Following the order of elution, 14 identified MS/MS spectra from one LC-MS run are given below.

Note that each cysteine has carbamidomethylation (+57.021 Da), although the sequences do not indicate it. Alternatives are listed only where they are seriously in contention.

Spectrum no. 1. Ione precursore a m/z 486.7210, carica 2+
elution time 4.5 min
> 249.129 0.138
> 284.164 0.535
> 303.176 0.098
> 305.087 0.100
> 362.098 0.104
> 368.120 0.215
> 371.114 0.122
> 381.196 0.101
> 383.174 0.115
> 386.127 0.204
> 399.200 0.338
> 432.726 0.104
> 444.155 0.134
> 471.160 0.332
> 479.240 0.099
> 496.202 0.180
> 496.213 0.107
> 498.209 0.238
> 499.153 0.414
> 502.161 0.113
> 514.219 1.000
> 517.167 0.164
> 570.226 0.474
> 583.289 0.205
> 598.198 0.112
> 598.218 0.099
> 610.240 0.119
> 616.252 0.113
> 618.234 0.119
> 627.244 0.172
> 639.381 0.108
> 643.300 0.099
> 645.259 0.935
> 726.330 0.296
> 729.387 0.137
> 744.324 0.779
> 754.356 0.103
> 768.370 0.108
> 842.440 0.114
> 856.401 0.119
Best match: EVVMDDHK, probability 0.95
Marked peaks:
> 249.129 0.138 none
> 284.164 0.535 none
> 303.176 0.098 none
> 305.087 0.100 none
> 362.098 0.104 none
> 368.120 0.215 int(DDH)
> 371.114 0.122 none
> 381.196 0.101 none
> 383.174 0.115 none
> 386.127 0.204 none
> 399.200 0.338 y(3)
> 432.726 0.104 none
> 444.155 0.134 none
> 471.160 0.332 none
> 479.240 0.099 none
> 496.202 0.180 none
> 496.213 0.107 y(4)-H2O
> 498.209 0.238 none
> 499.153 0.414 none
> 502.161 0.113 none
> 514.219 1.000 y(4)
> 517.167 0.164 none
> 570.226 0.474 none
> 583.289 0.205 none
> 598.198 0.112 none
> 598.218 0.099 none
> 610.240 0.119 none
> 616.252 0.113 none
> 618.234 0.119 none
> 627.244 0.172 y(5)-H2O
> 639.381 0.108 none
> 643.300 0.099 none
> 645.259 0.935 y(5)
> 726.330 0.296 y(6)-H2O
> 729.387 0.137 none
> 744.324 0.779 y(6)
> 754.356 0.103 none
> 768.370 0.108 none
> 842.440 0.114 none
> 856.401 0.119 none

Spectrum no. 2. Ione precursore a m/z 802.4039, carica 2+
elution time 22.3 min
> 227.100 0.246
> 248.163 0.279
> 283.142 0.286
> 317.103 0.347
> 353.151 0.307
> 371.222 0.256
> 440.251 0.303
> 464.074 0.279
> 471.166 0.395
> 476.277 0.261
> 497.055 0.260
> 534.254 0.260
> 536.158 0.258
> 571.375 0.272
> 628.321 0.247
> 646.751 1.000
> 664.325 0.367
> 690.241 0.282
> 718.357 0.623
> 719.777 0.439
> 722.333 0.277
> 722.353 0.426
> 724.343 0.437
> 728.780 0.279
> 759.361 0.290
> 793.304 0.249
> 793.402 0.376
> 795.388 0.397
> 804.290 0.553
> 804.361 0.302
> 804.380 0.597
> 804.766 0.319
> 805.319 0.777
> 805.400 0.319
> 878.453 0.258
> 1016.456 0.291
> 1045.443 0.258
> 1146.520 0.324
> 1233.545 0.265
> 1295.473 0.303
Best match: KELEQMCNPIITK, probability 0.90
Marked peaks:
> 227.100 0.246 none
> 248.163 0.279 none
> 283.142 0.286 none
> 317.103 0.347 none
> 353.151 0.307 none
> 371.222 0.256 b(3)
> 440.251 0.303 none
> 464.074 0.279 none
> 471.166 0.395 none
> 476.277 0.261 none
> 497.055 0.260 none
> 534.254 0.260 none
> 536.158 0.258 none
> 571.375 0.272 y(5)
> 628.321 0.247 b(5)
> 646.751 1.000 none
> 664.325 0.367 none
> 690.241 0.282 none
> 718.357 0.623 none
> 719.777 0.439 none
> 722.333 0.277 none
> 722.353 0.426 none
> 724.343 0.437 none
> 728.780 0.279 none
> 759.361 0.290 b(6)
> 793.304 0.249 none
> 793.402 0.376 precursor-H2O 2+
> 795.388 0.397 none
> 804.290 0.553 none
> 804.361 0.302 none
> 804.380 0.597 none
> 804.766 0.319 none
> 805.319 0.777 none
> 805.400 0.319 none
> 878.453 0.258 none
> 1016.456 0.291 none
> 1045.443 0.258 none
> 1146.520 0.324 none
> 1233.545 0.265 none
> 1295.473 0.303 none

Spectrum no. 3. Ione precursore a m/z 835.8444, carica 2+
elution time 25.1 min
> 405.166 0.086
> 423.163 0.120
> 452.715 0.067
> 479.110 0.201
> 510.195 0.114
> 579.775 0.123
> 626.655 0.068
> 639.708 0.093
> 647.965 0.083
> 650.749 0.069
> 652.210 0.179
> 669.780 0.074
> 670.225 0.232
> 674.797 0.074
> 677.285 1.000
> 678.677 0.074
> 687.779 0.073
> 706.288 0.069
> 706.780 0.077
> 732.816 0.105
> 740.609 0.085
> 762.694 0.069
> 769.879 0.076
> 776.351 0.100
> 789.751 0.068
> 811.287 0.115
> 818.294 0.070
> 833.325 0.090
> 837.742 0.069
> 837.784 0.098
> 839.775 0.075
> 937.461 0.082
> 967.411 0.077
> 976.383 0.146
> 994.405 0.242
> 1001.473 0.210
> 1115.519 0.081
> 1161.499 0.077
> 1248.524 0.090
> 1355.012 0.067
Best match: FGMSSCPQVPM(ox)EER, probability 0.90
Marked peaks:
> 405.166 0.086 none
> 423.163 0.120 b(4)
> 452.715 0.067 y(7) 2+
> 479.110 0.201 none
> 510.195 0.114 b(5)
> 579.775 0.123 none
> 626.655 0.068 none
> 639.708 0.093 none
> 647.965 0.083 none
> 650.749 0.069 none
> 652.210 0.179 b(6)-H2O
> 669.780 0.074 none
> 670.225 0.232 b(6)
> 674.797 0.074 none
> 677.285 1.000 y(5)
> 678.677 0.074 none
> 687.779 0.073 none
> 706.288 0.069 none
> 706.780 0.077 none
> 732.816 0.105 none
> 740.609 0.085 none
> 762.694 0.069 none
> 769.879 0.076 none
> 776.351 0.100 y(6)
> 789.751 0.068 none
> 811.287 0.115 none
> 818.294 0.070 none
> 833.325 0.090 none
> 837.742 0.069 none
> 837.784 0.098 none
> 839.775 0.075 none
> 937.461 0.082 y(8)-CH4SO
> 967.411 0.077 none
> 976.383 0.146 b(9)-H2O
> 994.405 0.242 b(9)
> 1001.473 0.210 y(8)
> 1115.519 0.081 none
> 1161.499 0.077 y(9)
> 1248.524 0.090 y(10)
> 1355.012 0.067 none

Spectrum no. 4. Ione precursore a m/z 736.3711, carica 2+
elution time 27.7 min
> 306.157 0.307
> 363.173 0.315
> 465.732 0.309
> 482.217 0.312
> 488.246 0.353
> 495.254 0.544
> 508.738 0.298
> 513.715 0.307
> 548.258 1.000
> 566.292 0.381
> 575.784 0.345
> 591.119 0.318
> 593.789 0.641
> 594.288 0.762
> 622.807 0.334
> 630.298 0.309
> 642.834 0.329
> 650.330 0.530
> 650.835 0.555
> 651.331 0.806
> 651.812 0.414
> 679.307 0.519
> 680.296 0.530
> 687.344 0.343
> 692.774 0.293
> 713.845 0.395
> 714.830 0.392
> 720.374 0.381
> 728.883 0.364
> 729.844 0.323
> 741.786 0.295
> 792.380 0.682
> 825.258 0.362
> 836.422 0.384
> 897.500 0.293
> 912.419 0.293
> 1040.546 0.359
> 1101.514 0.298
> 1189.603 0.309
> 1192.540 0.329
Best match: TAIGLSHIMSAGDAK, probability 0.90
Marked peaks:
> 306.157 0.307 none
> 363.173 0.315 none
> 465.732 0.309 none
> 482.217 0.312 none
> 488.246 0.353 none
> 495.254 0.544 none
> 508.738 0.298 y(10) 2+
> 513.715 0.307 none
> 548.258 1.000 y(6)
> 566.292 0.381 none
> 575.784 0.345 none
> 591.119 0.318 none
> 593.789 0.641 y(12) 2+
> 594.288 0.762 y(12) 2+ M+1
> 622.807 0.334 none
> 630.298 0.309 none
> 642.834 0.329 none
> 650.330 0.530 y(13) 2+
> 650.835 0.555 y(13) 2+ M+1
> 651.331 0.806 y(13) 2+ M+2
> 651.812 0.414 none
> 679.307 0.519 none
> 680.296 0.530 none
> 687.344 0.343 none
> 692.774 0.293 none
> 713.845 0.395 none
> 714.830 0.392 none
> 720.374 0.381 none
> 728.883 0.364 none
> 729.844 0.323 none
> 741.786 0.295 none
> 792.380 0.682 y(8)
> 825.258 0.362 none
> 836.422 0.384 none
> 897.500 0.293 none
> 912.419 0.293 y(9)-NH3
> 1040.546 0.359 none
> 1101.514 0.298 none
> 1189.603 0.309 none
> 1192.540 0.329 none

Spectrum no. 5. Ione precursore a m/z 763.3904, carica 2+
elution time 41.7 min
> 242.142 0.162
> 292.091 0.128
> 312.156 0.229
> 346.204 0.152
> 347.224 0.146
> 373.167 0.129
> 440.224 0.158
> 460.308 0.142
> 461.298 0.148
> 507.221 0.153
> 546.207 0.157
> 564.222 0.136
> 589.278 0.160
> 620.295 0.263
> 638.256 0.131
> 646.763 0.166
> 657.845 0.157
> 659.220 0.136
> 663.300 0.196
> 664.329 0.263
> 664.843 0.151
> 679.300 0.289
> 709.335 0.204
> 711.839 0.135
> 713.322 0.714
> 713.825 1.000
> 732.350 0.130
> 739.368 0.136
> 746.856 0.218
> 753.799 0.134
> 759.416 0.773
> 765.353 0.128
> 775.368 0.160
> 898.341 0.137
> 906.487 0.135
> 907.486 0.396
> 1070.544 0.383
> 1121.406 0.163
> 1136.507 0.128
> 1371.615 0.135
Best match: LQSQYFPDSITVK, probability 0.90
Marked peaks:
> 242.142 0.162 none
> 292.091 0.128 none
> 312.156 0.229 none
> 346.204 0.152 none
> 347.224 0.146 y(3)
> 373.167 0.129 none
> 440.224 0.158 none
> 460.308 0.142 y(4)
> 461.298 0.148 none
> 507.221 0.153 none
> 546.207 0.157 none
> 564.222 0.136 none
> 589.278 0.160 none
> 620.295 0.263 b(5)
> 638.256 0.131 none
> 646.763 0.166 none
> 657.845 0.157 none
> 659.220 0.136 none
> 663.300 0.196 none
> 664.329 0.263 none
> 664.843 0.151 none
> 679.300 0.289 none
> 709.335 0.204 none
> 711.839 0.135 none
> 713.322 0.714 none
> 713.825 1.000 none
> 732.350 0.130 none
> 739.368 0.136 none
> 746.856 0.218 none
> 753.799 0.134 none
> 759.416 0.773 y(7)
> 765.353 0.128 none
> 775.368 0.160 none
> 898.341 0.137 none
> 906.487 0.135 y(8)
> 907.486 0.396 none
> 1070.544 0.383 none
> 1121.406 0.163 none
> 1136.507 0.128 none
> 1371.615 0.135 none

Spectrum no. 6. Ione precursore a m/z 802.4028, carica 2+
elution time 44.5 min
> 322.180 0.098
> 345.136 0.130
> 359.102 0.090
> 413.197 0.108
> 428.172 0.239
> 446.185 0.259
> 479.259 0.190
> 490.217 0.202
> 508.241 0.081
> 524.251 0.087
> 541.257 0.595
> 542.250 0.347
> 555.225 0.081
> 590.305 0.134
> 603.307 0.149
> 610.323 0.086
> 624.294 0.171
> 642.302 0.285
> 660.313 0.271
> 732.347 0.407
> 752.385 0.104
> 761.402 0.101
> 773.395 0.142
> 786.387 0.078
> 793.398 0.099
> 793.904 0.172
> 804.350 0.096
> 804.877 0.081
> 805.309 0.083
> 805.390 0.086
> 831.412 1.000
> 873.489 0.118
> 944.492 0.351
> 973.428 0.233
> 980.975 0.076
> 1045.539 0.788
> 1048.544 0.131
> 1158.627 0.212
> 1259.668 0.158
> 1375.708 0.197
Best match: TQDTITIVELGEER, probability 0.99
Marked peaks:
> 322.180 0.098 none
> 345.136 0.130 b(3)
> 359.102 0.090 none
> 413.197 0.108 none
> 428.172 0.239 b(4)-H2O
> 446.185 0.259 b(4)
> 479.259 0.190 none
> 490.217 0.202 y(4)
> 508.241 0.081 none
> 524.251 0.087 none
> 541.257 0.595 b(5)-H2O
> 542.250 0.347 none
> 555.225 0.081 none
> 590.305 0.134 none
> 603.307 0.149 y(5)
> 610.323 0.086 none
> 624.294 0.171 none
> 642.302 0.285 b(6)-H2O
> 660.313 0.271 b(6)
> 732.347 0.407 y(6)
> 752.385 0.104 none
> 761.402 0.101 none
> 773.395 0.142 b(7)
> 786.387 0.078 none
> 793.398 0.099 precursor-H2O 2+
> 793.904 0.172 precursor-H2O 2+ M+1
> 804.350 0.096 none
> 804.877 0.081 none
> 805.309 0.083 none
> 805.390 0.086 none
> 831.412 1.000 y(7)
> 873.489 0.118 none
> 944.492 0.351 y(8)
> 973.428 0.233 none
> 980.975 0.076 none
> 1045.539 0.788 y(9)
> 1048.544 0.131 none
> 1158.627 0.212 y(10)
> 1259.668 0.158 y(11)
> 1375.708 0.197 none

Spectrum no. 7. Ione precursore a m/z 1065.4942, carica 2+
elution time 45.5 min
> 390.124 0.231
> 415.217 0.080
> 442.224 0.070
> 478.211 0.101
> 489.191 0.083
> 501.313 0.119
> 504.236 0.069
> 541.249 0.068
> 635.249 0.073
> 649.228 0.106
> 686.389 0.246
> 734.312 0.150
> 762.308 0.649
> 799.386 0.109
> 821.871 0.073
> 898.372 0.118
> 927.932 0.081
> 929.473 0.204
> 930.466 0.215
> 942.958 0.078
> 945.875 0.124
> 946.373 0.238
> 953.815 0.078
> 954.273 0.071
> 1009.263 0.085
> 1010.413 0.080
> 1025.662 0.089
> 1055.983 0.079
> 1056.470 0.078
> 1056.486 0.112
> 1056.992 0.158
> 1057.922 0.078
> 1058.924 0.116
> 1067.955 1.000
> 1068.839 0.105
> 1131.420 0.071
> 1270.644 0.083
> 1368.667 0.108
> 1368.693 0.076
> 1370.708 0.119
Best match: MEEVCLPDNINEGQVQVR, probability 0.90
Marked peaks:
> 390.124 0.231 b(3)
> 415.217 0.080 none
> 442.224 0.070 none
> 478.211 0.101 none
> 489.191 0.083 b(4)
> 501.313 0.119 y(4)
> 504.236 0.069 none
> 541.249 0.068 none
> 635.249 0.073 none
> 649.228 0.106 b(5)
> 686.389 0.246 y(6)
> 734.312 0.150 a(6)
> 762.308 0.649 b(6)
> 799.386 0.109 none
> 821.871 0.073 none
> 898.372 0.118 none
> 927.932 0.081 none
> 929.473 0.204 y(8)
> 930.466 0.215 none
> 942.958 0.078 none
> 945.875 0.124 none
> 946.373 0.238 none
> 953.815 0.078 none
> 954.273 0.071 none
> 1009.263 0.085 none
> 1010.413 0.080 none
> 1025.662 0.089 none
> 1055.983 0.079 none
> 1056.470 0.078 none
> 1056.486 0.112 precursor-H2O 2+
> 1056.992 0.158 precursor-NH3 2+
> 1057.922 0.078 none
> 1058.924 0.116 none
> 1067.955 1.000 none
> 1068.839 0.105 none
> 1131.420 0.071 none
> 1270.644 0.083 none
> 1368.667 0.108 none
> 1368.693 0.076 y(12)
> 1370.708 0.119 none

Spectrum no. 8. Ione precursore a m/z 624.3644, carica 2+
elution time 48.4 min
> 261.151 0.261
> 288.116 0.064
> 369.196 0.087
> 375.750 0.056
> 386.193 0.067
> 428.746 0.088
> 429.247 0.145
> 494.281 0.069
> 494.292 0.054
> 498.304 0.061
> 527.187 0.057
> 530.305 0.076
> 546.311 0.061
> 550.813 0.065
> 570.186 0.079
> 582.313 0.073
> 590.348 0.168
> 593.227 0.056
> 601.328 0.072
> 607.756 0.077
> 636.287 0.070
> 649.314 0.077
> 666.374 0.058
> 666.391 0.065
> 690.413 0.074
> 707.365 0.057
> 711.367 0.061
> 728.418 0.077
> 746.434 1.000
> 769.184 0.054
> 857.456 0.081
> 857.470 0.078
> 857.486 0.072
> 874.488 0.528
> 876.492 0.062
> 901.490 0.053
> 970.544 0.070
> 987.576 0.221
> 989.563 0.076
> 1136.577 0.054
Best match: LFLQGVTLAGTK, probability 0.90
Marked peaks:
> 261.151 0.261 none
> 288.116 0.064 none
> 369.196 0.087 none
> 375.750 0.056 none
> 386.193 0.067 none
> 428.746 0.088 y(9)-H2O 2+
> 429.247 0.145 none
> 494.281 0.069 none
> 494.292 0.054 y(10) 2+
> 498.304 0.061 none
> 527.187 0.057 none
> 530.305 0.076 none
> 546.311 0.061 none
> 550.813 0.065 none
> 570.186 0.079 none
> 582.313 0.073 none
> 590.348 0.168 y(6)
> 593.227 0.056 none
> 601.328 0.072 none
> 607.756 0.077 none
> 636.287 0.070 none
> 649.314 0.077 none
> 666.374 0.058 none
> 666.391 0.065 none
> 690.413 0.074 none
> 707.365 0.057 none
> 711.367 0.061 none
> 728.418 0.077 y(8)-H2O
> 746.434 1.000 y(8)
> 769.184 0.054 none
> 857.456 0.081 none
> 857.470 0.078 y(9)-NH3
> 857.486 0.072 none
> 874.488 0.528 y(9)
> 876.492 0.062 none
> 901.490 0.053 none
> 970.544 0.070 y(10)-NH3
> 987.576 0.221 y(10)
> 989.563 0.076 none
> 1136.577 0.054 none

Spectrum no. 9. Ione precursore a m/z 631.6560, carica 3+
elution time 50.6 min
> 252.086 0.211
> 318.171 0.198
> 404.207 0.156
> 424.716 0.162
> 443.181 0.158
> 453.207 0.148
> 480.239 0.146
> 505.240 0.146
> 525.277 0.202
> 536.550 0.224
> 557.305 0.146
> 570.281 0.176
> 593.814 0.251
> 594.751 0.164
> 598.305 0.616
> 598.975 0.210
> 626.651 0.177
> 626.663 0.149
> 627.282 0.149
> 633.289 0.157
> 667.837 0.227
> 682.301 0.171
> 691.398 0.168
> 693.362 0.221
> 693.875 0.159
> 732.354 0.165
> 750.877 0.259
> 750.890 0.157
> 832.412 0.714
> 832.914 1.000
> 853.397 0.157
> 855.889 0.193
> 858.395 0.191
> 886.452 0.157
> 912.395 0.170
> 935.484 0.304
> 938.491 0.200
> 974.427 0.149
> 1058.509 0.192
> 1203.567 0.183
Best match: TKYDSLHLEDLFIGNK, probability 0.90
Marked peaks:
> 252.086 0.211 none
> 318.171 0.198 y(3)
> 404.207 0.156 none
> 424.716 0.162 none
> 443.181 0.158 none
> 453.207 0.148 none
> 480.239 0.146 none
> 505.240 0.146 none
> 525.277 0.202 none
> 536.550 0.224 none
> 557.305 0.146 none
> 570.281 0.176 none
> 593.814 0.251 none
> 594.751 0.164 none
> 598.305 0.616 none
> 598.975 0.210 none
> 626.651 0.177 none
> 626.663 0.149 none
> 627.282 0.149 none
> 633.289 0.157 none
> 667.837 0.227 none
> 682.301 0.171 none
> 691.398 0.168 y(6)
> 693.362 0.221 y(12) 2+
> 693.875 0.159 none
> 732.354 0.165 none
> 750.877 0.259 none
> 750.890 0.157 y(13) 2+
> 832.412 0.714 y(14) 2+
> 832.914 1.000 y(14) 2+ M+1
> 853.397 0.157 none
> 855.889 0.193 none
> 858.395 0.191 none
> 886.452 0.157 none
> 912.395 0.170 none
> 935.484 0.304 y(8)
> 938.491 0.200 none
> 974.427 0.149 none
> 1058.509 0.192 none
> 1203.567 0.183 none

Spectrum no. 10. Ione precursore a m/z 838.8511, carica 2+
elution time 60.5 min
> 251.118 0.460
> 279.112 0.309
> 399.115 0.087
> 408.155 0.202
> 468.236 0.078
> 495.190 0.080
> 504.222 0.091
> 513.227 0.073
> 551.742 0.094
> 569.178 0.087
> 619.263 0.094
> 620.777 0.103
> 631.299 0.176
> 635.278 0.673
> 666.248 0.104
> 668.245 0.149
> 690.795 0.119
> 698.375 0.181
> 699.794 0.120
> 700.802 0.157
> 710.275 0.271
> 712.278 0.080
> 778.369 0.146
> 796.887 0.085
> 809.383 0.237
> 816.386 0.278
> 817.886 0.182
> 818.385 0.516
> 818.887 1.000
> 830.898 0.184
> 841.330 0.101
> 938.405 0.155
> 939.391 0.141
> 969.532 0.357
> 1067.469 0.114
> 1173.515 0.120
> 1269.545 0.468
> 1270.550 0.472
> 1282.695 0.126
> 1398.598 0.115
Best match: MFEPSFCFYTGYK, probability 0.90
Marked peaks:
> 251.118 0.460 a(2)
> 279.112 0.309 b(2)
> 399.115 0.087 none
> 408.155 0.202 b(3)
> 468.236 0.078 y(4)
> 495.190 0.080 none
> 504.222 0.091 none
> 513.227 0.073 none
> 551.742 0.094 none
> 569.178 0.087 none
> 619.263 0.094 none
> 620.777 0.103 none
> 631.299 0.176 y(5)
> 635.278 0.673 y(10) 2+
> 666.248 0.104 none
> 668.245 0.149 none
> 690.795 0.119 y(11)-H2O 2+
> 698.375 0.181 none
> 699.794 0.120 y(11) 2+
> 700.802 0.157 none
> 710.275 0.271 none
> 712.278 0.080 none
> 778.369 0.146 y(6)
> 796.887 0.085 none
> 809.383 0.237 none
> 816.386 0.278 none
> 817.886 0.182 none
> 818.385 0.516 none
> 818.887 1.000 none
> 830.898 0.184 none
> 841.330 0.101 none
> 938.405 0.155 y(7)
> 939.391 0.141 none
> 969.532 0.357 none
> 1067.469 0.114 y(8)-H2O
> 1173.515 0.120 none
> 1269.545 0.468 y(10)
> 1270.550 0.472 y(10) M+1
> 1282.695 0.126 none
> 1398.598 0.115 y(11)

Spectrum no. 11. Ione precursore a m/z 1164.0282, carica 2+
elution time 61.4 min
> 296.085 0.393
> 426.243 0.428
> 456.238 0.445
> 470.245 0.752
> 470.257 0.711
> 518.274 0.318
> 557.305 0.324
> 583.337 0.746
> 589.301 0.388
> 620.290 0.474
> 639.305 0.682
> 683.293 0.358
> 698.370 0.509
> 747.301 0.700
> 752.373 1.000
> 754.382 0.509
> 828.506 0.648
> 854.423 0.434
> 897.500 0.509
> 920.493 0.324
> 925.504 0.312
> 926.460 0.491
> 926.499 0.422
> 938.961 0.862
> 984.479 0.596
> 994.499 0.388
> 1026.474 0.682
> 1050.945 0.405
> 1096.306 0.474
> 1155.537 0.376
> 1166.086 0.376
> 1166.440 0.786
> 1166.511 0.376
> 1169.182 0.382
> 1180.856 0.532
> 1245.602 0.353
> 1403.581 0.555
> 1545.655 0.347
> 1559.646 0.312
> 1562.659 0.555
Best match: ILNEIDAGVCEEMTYAEIEK, probability 0.90
Marked peaks:
> 296.085 0.393 none
> 426.243 0.428 none
> 456.238 0.445 none
> 470.245 0.752 none
> 470.257 0.711 b(4)
> 518.274 0.318 y(4)
> 557.305 0.324 none
> 583.337 0.746 b(5)
> 589.301 0.388 none
> 620.290 0.474 none
> 639.305 0.682 none
> 683.293 0.358 none
> 698.370 0.509 b(6)
> 747.301 0.700 none
> 752.373 1.000 y(6)
> 754.382 0.509 none
> 828.506 0.648 none
> 854.423 0.434 none
> 897.500 0.509 a(9)
> 920.493 0.324 none
> 925.504 0.312 b(9)
> 926.460 0.491 none
> 926.499 0.422 none
> 938.961 0.862 none
> 984.479 0.596 y(8)
> 994.499 0.388 none
> 1026.474 0.682 none
> 1050.945 0.405 y(18) 2+
> 1096.306 0.474 none
> 1155.537 0.376 precursor-NH3 2+
> 1166.086 0.376 none
> 1166.440 0.786 none
> 1166.511 0.376 none
> 1169.182 0.382 none
> 1180.856 0.532 none
> 1245.602 0.353 none
> 1403.581 0.555 none
> 1545.655 0.347 none
> 1559.646 0.312 none
> 1562.659 0.555 none

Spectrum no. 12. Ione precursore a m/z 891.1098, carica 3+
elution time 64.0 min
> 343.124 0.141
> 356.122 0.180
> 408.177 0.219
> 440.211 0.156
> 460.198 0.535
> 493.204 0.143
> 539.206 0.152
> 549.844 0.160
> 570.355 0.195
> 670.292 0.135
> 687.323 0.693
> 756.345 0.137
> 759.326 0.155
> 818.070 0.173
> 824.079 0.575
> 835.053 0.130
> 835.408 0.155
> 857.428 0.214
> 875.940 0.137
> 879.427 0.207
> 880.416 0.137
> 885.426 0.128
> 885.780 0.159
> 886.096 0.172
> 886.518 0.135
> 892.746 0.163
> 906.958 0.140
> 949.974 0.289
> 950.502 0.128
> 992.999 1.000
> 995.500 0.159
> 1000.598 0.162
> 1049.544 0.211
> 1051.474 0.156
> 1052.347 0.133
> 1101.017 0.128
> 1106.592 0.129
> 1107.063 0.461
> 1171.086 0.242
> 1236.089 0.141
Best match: TTQENISFENMYDVLSTKPVLNK, probability 0.90
Marked peaks:
> 343.124 0.141 none
> 356.122 0.180 none
> 408.177 0.219 none
> 440.211 0.156 none
> 460.198 0.535 b(4)
> 493.204 0.143 none
> 539.206 0.152 none
> 549.844 0.160 y(10) 2+
> 570.355 0.195 y(5)
> 670.292 0.135 b(6)-NH3
> 687.323 0.693 b(6)
> 756.345 0.137 b(7)-H2O
> 759.326 0.155 none
> 818.070 0.173 none
> 824.079 0.575 none
> 835.053 0.130 none
> 835.408 0.155 none
> 857.428 0.214 y(22) 3+
> 875.940 0.137 y(15) 2+
> 879.427 0.207 none
> 880.416 0.137 none
> 885.426 0.128 precursor-NH3 3+
> 885.780 0.159 none
> 886.096 0.172 none
> 886.518 0.135 y(8)
> 892.746 0.163 none
> 906.958 0.140 none
> 949.974 0.289 none
> 950.502 0.128 none
> 992.999 1.000 y(17) 2+
> 995.500 0.159 none
> 1000.598 0.162 none
> 1049.544 0.211 y(18) 2+
> 1051.474 0.156 b(18) 2+
> 1052.347 0.133 none
> 1101.017 0.128 none
> 1106.592 0.129 none
> 1107.063 0.461 none
> 1171.086 0.242 y(20) 2+
> 1236.089 0.141 none

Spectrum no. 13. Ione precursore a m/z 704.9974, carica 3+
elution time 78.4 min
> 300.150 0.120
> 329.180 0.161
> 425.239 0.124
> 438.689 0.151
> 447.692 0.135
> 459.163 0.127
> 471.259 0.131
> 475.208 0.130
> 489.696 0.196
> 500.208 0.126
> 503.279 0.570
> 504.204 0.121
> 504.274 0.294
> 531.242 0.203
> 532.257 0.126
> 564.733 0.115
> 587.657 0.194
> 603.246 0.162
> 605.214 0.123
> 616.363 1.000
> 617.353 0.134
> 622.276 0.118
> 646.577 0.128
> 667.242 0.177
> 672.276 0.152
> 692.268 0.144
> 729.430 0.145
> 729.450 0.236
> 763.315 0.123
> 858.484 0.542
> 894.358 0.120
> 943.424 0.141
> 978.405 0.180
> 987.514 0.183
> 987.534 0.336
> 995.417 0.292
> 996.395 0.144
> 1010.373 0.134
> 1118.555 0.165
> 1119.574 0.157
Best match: INSCFSANTMEEIIENLK, probability 0.90
Marked peaks:
> 300.150 0.120 none
> 329.180 0.161 none
> 425.239 0.124 none
> 438.689 0.151 none
> 447.692 0.135 none
> 459.163 0.127 none
> 471.259 0.131 none
> 475.208 0.130 none
> 489.696 0.196 none
> 500.208 0.126 none
> 503.279 0.570 y(4)
> 504.204 0.121 none
> 504.274 0.294 none
> 531.242 0.203 none
> 532.257 0.126 none
> 564.733 0.115 none
> 587.657 0.194 none
> 603.246 0.162 none
> 605.214 0.123 none
> 616.363 1.000 y(5)
> 617.353 0.134 none
> 622.276 0.118 b(5)
> 646.577 0.128 none
> 667.242 0.177 none
> 672.276 0.152 none
> 692.268 0.144 b(6)-NH3
> 729.430 0.145 none
> 729.450 0.236 y(6)
> 763.315 0.123 b(7)-NH3
> 858.484 0.542 y(7)
> 894.358 0.120 b(8)
> 943.424 0.141 y(16) 2+
> 978.405 0.180 b(9)-NH3
> 987.514 0.183 none
> 987.534 0.336 y(8)
> 995.417 0.292 b(9)
> 996.395 0.144 none
> 1010.373 0.134 none
> 1118.555 0.165 y(9)
> 1119.574 0.157 none

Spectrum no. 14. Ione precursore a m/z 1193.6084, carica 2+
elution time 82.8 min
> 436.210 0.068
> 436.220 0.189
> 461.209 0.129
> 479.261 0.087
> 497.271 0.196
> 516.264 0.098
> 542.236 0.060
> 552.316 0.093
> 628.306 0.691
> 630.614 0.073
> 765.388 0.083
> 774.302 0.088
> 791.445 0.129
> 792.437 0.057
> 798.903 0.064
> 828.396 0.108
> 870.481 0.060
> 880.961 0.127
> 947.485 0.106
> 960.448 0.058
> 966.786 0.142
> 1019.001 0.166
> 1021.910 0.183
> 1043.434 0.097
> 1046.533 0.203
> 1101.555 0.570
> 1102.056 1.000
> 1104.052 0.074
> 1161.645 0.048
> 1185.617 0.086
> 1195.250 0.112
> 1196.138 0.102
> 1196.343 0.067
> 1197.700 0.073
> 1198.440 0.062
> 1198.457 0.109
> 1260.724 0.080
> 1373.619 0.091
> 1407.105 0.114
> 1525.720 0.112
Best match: LAPASGMPTGENVISVAELISAMK, probability 0.90
Marked peaks:
> 436.210 0.068 none
> 436.220 0.189 y(4)
> 461.209 0.129 none
> 479.261 0.087 b(6)-H2O
> 497.271 0.196 b(6)
> 516.264 0.098 none
> 542.236 0.060 none
> 552.316 0.093 none
> 628.306 0.691 b(7)
> 630.614 0.073 none
> 765.388 0.083 none
> 774.302 0.088 none
> 791.445 0.129 y(7)
> 792.437 0.057 none
> 798.903 0.064 none
> 828.396 0.108 none
> 870.481 0.060 none
> 880.961 0.127 none
> 947.485 0.106 none
> 960.448 0.058 none
> 966.786 0.142 none
> 1019.001 0.166 none
> 1021.910 0.183 none
> 1043.434 0.097 none
> 1046.533 0.203 none
> 1101.555 0.570 y(22) 2+
> 1102.056 1.000 y(22) 2+ M+1
> 1104.052 0.074 none
> 1161.645 0.048 y(11)
> 1185.617 0.086 none
> 1195.250 0.112 none
> 1196.138 0.102 none
> 1196.343 0.067 none
> 1197.700 0.073 none
> 1198.440 0.062 none
> 1198.457 0.109 none
> 1260.724 0.080 y(12)
> 1373.619 0.091 none
> 1407.105 0.114 none
> 1525.720 0.112 none

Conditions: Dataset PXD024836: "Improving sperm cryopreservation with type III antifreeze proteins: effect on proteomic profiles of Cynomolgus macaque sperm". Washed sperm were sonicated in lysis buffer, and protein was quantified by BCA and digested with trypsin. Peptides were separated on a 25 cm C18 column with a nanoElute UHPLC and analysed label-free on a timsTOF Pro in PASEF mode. Sample details: organism: Macaca fascicularis; material: sperm. The proteins underwent trypsin digestion. MS instrument: timsTOF Pro.